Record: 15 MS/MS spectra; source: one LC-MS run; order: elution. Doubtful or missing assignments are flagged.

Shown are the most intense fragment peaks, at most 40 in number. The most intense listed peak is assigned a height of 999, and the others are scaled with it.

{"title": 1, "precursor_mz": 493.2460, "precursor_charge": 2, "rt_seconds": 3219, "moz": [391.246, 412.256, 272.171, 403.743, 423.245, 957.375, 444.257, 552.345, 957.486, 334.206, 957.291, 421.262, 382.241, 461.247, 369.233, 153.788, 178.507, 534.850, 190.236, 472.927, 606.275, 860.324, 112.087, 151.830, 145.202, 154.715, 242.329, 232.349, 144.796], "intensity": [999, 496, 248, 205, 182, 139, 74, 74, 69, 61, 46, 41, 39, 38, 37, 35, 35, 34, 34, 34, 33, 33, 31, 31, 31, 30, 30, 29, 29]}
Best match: unassigned

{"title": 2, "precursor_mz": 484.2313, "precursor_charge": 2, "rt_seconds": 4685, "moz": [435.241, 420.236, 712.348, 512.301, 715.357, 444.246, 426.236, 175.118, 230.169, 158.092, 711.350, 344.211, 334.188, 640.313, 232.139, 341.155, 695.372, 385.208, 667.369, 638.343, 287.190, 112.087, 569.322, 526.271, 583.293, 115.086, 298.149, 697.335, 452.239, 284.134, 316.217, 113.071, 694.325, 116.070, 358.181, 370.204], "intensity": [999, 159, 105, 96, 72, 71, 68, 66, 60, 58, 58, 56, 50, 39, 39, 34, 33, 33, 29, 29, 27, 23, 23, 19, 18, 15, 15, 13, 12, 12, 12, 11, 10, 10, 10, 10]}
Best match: [TMT6plex]-GGPAGS[Phospho]GR 90%
Modified residues: a TMT 6/10/11-plex tag on the N-terminus and phosphorylation on S6
Backbone bonds with an ion: 6 of 7
Order not shown by the fragments: P3-A4
Assignments: [(435.241, "prec-H3PO4++"), (512.301, "b(4)+"), (175.118, "y(1)+"), (230.169, "whole tag"), (158.092, "y(1)-NH3+"), (344.211, "b(2)+"), (232.139, "y(2)+"), (638.343, "b(6)-H3PO4+"), (287.190, "b(1)+"), (112.087, "R-NH3 immonium"), (569.322, "b(5)+"), (526.271, "y(6)-H3PO4+"), (583.293, "y(7)-H3PO4+"), (316.217, "a(2)+"), (358.181, "y(4)-H3PO4+")]

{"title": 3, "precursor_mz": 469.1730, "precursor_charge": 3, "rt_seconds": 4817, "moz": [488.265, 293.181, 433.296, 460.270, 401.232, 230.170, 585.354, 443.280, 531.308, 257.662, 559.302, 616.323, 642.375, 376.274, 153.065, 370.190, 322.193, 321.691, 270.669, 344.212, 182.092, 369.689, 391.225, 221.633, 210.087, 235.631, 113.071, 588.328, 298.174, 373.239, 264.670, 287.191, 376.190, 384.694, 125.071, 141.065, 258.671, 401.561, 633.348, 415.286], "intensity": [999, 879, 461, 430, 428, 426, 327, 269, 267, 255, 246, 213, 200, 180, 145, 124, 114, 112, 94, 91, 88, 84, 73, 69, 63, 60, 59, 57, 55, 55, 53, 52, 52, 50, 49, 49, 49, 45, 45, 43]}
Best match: no peptide assigned

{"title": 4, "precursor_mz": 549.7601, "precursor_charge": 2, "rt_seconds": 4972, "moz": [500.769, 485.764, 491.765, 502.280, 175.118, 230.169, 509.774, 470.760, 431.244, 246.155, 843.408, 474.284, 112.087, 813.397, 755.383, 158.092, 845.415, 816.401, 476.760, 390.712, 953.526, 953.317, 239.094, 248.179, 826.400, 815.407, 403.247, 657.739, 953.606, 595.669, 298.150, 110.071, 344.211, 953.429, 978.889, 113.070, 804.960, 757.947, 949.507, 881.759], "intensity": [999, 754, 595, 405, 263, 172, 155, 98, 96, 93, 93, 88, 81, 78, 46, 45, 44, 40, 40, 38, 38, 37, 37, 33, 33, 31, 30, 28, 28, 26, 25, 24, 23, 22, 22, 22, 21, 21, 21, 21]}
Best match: [TMT6plex]-GGSAPS[Phospho]SAR 55% / [TMT6plex]-GGSAPSS[Phospho]AR 5%
Localization is not certain.
Assignments (top candidate): [(500.769, "prec-H3PO4++"), (502.280, "b(4)+"), (175.118, "y(1)+"), (230.169, "whole tag"), (431.244, "b(3)+"), (246.155, "y(2)+"), (474.284, "a(4)+"), (112.087, "R-NH3 immonium"), (755.383, "b(7)-H3PO4+"), (158.092, "y(1)-NH3+"), (403.247, "a(3)+"), (344.211, "b(2)+")]

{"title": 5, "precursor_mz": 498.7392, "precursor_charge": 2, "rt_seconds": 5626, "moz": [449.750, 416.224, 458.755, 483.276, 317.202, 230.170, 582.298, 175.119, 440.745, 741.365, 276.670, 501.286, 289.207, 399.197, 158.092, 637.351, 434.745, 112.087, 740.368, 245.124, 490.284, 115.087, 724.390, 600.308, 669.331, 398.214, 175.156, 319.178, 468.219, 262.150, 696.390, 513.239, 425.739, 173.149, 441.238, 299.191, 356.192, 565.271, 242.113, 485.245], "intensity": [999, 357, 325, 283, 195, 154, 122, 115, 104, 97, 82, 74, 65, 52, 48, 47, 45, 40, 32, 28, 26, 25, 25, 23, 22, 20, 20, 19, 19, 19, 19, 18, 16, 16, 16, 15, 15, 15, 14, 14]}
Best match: [TMT6plex]-SPS[Phospho]PGSR 98%
Modified residues: a TMT 6/10/11-plex tag on the N-terminus and phosphorylation on S3
Backbone bonds with an ion: 4 of 6
Order not shown by the fragments: P2-S3, P4-G5
Assignments: [(449.750, "prec-H3PO4++"), (416.224, "y(4)+"), (483.276, "b(3)-H3PO4+"), (317.202, "b(1)+"), (230.170, "whole tag"), (582.298, "y(6)-H3PO4+"), (175.119, "y(1)+"), (289.207, "a(1)+"), (399.197, "y(4)-NH3+"), (158.092, "y(1)-NH3+"), (637.351, "b(5)-H3PO4+"), (112.087, "R-NH3 immonium"), (245.124, "y(2)-NH3+"), (398.214, "y(4)-H2O+"), (262.150, "y(2)+"), (242.113, "PGS internal"), (485.245, "y(5)-H3PO4+")]

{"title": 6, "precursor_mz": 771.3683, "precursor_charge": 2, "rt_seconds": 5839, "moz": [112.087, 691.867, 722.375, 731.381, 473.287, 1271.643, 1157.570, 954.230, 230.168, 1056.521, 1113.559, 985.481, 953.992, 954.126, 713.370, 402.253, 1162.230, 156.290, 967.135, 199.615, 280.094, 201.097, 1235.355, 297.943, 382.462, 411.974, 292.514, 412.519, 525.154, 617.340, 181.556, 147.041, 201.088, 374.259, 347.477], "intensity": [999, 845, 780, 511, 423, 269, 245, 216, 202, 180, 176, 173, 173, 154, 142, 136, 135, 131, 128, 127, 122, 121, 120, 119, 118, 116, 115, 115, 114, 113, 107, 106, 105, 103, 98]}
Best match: [TMT6plex]-ATSGANGS[Phospho]GGNALR 40% / [TMT6plex]-ATS[Phospho]GANGSGGNALR 15%
Localization is not certain.
Assignments (top candidate): [(112.087, "R-NH3 immonium"), (722.375, "prec-H3PO4++"), (731.381, "b(6)+"), (473.287, "y(4)+"), (230.168, "whole tag"), (713.370, "b(6)-H2O+"), (402.253, "b(2)+"), (617.340, "b(5)+"), (374.259, "a(2)+")]

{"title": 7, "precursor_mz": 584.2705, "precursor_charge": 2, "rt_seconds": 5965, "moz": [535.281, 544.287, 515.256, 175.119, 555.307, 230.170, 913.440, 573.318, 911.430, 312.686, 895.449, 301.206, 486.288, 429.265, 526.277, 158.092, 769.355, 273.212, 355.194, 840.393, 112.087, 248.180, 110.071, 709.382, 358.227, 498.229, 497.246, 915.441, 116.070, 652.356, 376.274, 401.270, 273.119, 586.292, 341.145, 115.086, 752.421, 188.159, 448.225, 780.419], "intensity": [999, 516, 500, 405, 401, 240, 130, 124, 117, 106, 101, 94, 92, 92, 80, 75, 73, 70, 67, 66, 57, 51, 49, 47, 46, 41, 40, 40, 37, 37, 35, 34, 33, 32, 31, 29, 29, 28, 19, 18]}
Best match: [TMT6plex]-AGAGS[Phospho]PGADR 99%
Modified residues: a TMT 6/10/11-plex tag on the N-terminus and phosphorylation on S5
Backbone bonds with an ion: 6 of 9
Order not shown by the fragments: P6-D9
Assignments: [(535.281, "prec-H3PO4++"), (515.256, "y(5)+"), (175.119, "y(1)+"), (555.307, "b(5)-H3PO4+"), (230.170, "whole tag"), (895.449, "b(9)-H3PO4+"), (301.206, "b(1)+"), (486.288, "b(4)+"), (429.265, "b(3)+"), (158.092, "y(1)-NH3+"), (769.355, "y(9)-H3PO4+"), (273.212, "a(1)+"), (112.087, "R-NH3 immonium"), (709.382, "b(7)-H3PO4+"), (358.227, "b(2)+"), (498.229, "y(5)-NH3+"), (497.246, "y(5)-H2O+"), (652.356, "b(6)-H3PO4+"), (401.270, "a(3)+"), (273.119, "y(2)-NH3+"), (341.145, "PGAD internal"), (780.419, "b(8)-H3PO4+")]

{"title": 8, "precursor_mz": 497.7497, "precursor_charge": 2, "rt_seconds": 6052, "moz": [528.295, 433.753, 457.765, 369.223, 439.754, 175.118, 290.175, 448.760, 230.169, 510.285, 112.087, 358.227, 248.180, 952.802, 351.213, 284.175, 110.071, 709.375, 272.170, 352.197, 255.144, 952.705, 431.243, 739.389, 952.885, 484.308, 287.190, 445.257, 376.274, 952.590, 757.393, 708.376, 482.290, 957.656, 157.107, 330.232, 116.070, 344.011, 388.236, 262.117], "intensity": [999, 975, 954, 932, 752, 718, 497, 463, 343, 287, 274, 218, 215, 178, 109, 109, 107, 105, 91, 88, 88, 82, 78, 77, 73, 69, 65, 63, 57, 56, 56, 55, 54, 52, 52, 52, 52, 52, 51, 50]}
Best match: [TMT6plex]-GAST[Phospho]PPR 85%
Modified residues: a TMT 6/10/11-plex tag on the N-terminus and phosphorylation on T4
Backbone bonds with an ion: 6 of 6
Order not shown by the fragments: none
Assignments: [(528.295, "b(4)-H3PO4+"), (369.223, "y(3)+"), (175.118, "y(1)+"), (448.760, "prec-H3PO4++"), (230.169, "whole tag"), (112.087, "R-NH3 immonium"), (358.227, "b(2)+"), (351.213, "y(3)-H2O+"), (272.170, "y(2)+"), (352.197, "y(3)-NH3+"), (255.144, "y(2)-NH3+"), (287.190, "b(1)+"), (445.257, "b(3)+"), (157.107, "y(1)-H2O+"), (330.232, "a(2)+")]

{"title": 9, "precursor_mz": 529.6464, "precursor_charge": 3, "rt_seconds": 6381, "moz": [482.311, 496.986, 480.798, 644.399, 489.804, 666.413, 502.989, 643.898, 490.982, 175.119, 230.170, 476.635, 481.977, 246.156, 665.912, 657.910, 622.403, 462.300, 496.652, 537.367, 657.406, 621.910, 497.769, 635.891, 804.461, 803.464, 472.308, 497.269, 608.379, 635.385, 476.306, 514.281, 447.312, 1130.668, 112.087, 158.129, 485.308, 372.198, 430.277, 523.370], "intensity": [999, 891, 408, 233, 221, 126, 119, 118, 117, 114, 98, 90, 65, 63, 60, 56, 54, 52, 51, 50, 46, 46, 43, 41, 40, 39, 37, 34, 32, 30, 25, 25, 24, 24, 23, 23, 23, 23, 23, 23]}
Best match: [TMT6plex]-K[TMT6plex]K[TMT6plex]ETS[Phospho]AR 30% / [TMT6plex]-K[TMT6plex]K[TMT6plex]ET[Phospho]SAR 10%
Localization is not certain.
Assignments (top candidate): [(496.986, "prec-H3PO4+++"), (175.119, "y(1)+"), (230.170, "whole tag"), (246.156, "y(2)+"), (657.910, "b(6)-H3PO4++"), (622.403, "b(5)-H3PO4++"), (537.367, "b(3)++"), (112.087, "R-NH3 immonium")]

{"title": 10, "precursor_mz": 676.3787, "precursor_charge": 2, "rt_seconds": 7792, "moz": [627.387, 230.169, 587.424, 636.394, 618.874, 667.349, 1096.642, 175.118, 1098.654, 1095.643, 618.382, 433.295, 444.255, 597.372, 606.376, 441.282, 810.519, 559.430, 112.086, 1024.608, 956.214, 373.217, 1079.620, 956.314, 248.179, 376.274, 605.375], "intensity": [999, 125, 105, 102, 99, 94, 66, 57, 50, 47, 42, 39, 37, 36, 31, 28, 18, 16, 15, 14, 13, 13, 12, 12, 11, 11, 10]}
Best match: [TMT6plex]-K[TMT6plex]PGS[Phospho]APTR 70%
Assignments: [(627.387, "prec-H3PO4++"), (230.169, "whole tag"), (587.424, "b(1)+"), (667.349, "y(7)-H3PO4+"), (175.118, "y(1)+"), (444.255, "y(4)+"), (441.282, "b(5)-H3PO4++"), (810.519, "b(4)-H3PO4+"), (559.430, "a(1)+"), (112.086, "R-NH3 immonium"), (373.217, "y(3)+")]

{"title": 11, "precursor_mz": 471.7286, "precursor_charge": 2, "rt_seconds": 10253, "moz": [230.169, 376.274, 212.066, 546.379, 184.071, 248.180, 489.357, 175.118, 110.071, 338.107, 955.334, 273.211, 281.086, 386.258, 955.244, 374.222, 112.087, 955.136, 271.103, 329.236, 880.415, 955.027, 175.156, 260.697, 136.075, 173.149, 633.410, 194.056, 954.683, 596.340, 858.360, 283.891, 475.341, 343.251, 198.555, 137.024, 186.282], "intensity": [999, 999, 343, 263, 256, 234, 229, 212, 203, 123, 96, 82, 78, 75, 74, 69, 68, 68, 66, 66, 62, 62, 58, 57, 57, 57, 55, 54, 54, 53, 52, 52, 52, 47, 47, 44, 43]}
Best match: no peptide assigned

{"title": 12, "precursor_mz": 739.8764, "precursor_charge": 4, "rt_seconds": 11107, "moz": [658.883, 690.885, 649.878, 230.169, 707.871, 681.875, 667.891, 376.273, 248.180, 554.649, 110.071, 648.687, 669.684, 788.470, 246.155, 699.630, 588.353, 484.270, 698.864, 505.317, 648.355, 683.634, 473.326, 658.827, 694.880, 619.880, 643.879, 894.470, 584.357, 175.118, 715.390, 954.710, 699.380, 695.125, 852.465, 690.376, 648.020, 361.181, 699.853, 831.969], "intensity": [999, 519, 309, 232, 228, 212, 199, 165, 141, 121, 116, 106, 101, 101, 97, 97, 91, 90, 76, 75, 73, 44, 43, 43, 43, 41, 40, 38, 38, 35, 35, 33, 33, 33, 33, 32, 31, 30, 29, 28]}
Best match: no peptide assigned

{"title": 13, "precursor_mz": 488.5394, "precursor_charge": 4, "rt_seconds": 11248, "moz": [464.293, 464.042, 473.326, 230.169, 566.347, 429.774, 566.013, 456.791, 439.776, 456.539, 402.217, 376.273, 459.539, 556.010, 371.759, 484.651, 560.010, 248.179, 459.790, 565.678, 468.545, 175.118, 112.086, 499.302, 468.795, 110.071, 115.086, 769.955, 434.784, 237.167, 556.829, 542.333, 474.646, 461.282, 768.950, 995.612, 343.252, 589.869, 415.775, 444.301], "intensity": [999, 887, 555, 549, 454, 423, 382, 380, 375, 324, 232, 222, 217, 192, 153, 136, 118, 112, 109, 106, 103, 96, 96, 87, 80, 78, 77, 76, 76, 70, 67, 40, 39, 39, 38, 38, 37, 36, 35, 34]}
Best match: [TMT6plex]-GDVK[TMT6plex]PSS[Phospho]LRPK[TMT6plex] 50% / [TMT6plex]-GDVK[TMT6plex]PS[Phospho]SLRPK[TMT6plex] 25%
Localization is not certain.
Assignments (top candidate): [(464.293, "prec-H3PO4++++ 13C"), (464.042, "prec-H3PO4++++"), (473.326, "y(2)+"), (230.169, "whole tag"), (429.774, "b(4)++"), (402.217, "b(2)+"), (376.273, "y(1)+"), (371.759, "y(4)++"), (112.086, "R-NH3 immonium"), (237.167, "y(2)++"), (995.612, "y(7)-H3PO4+")]

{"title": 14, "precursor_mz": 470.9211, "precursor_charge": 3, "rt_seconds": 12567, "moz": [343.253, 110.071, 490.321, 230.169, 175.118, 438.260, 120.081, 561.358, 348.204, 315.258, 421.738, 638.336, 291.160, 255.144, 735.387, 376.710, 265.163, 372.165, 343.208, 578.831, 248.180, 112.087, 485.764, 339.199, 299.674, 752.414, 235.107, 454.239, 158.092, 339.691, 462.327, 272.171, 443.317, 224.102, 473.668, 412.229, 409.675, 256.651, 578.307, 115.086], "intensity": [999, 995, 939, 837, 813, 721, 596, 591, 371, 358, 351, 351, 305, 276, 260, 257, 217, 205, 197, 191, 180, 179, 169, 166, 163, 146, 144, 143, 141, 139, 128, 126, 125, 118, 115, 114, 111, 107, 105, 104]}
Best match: [TMT6plex]-LFAPGS[Phospho]PTRR 85%
Modified residues: a TMT 6/10/11-plex tag on the N-terminus and phosphorylation on S6
Backbone bonds with an ion: 5 of 9
Order not shown by the fragments: P4-S6, P7-R9
Assignments: [(343.253, "b(1)+"), (490.321, "b(2)+"), (230.169, "whole tag"), (175.118, "y(1)+"), (438.260, "prec-H3PO4+++"), (120.081, "F immonium"), (561.358, "b(3)+"), (315.258, "a(1)+"), (376.710, "y(7)-H3PO4++"), (265.163, "y(4)++"), (112.087, "R-NH3 immonium"), (485.764, "y(9)-H3PO4++"), (299.674, "y(5)-H3PO4++"), (752.414, "y(7)-H3PO4+"), (158.092, "y(1)-NH3+"), (462.327, "a(2)+"), (412.229, "y(8)-H3PO4++"), (256.651, "y(4)-NH3++")]

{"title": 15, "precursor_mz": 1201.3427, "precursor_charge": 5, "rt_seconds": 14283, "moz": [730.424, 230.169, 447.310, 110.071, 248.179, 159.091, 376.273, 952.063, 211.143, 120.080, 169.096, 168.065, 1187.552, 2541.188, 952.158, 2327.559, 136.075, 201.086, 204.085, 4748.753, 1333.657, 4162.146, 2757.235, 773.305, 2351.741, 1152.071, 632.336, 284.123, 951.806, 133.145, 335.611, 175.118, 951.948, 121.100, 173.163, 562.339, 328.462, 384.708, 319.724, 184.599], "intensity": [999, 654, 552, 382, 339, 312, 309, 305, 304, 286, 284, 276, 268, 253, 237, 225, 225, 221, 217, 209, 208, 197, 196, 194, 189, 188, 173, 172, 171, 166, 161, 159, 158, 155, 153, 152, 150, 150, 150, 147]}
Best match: unassigned

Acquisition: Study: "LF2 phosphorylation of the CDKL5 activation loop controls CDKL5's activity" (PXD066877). The sample material stems from Chlamydomonas reinhardtii. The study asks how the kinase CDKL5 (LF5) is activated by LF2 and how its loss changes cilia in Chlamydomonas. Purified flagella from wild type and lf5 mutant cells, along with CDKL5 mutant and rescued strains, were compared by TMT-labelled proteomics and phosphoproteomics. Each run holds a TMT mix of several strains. Flagella proteins separated by SDS-PAGE, in-gel trypsin digestion, TMT 6-plex labelling, high-pH reversed-phase fractionation (8 fractions) or Fe-NTA phosphopeptide enrichment; nanoLC C18 on Q Exactive Plus or Orbitrap Fusion. Sample conditions: method: TMT 6-plex, Q Exactive Plus. enzyme=trypsin. For these spectra the fragmentation method was HCD.